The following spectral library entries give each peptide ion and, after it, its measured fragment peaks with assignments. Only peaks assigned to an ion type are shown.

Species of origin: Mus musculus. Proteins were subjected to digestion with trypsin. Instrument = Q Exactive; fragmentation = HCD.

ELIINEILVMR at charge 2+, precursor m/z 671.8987
243.134|10000 b2+
987.553|5669 y8+
874.476|4866 y7+
215.139|4722 a2+
356.216|4580 b3+
175.120|3267 y1+
518.314|2479 y4+
102.055|2253 a1+
213.159|2183 LV internal
104.053|1779 Imm-M
405.229|1575 y3+
ID confidence: near certain, 99%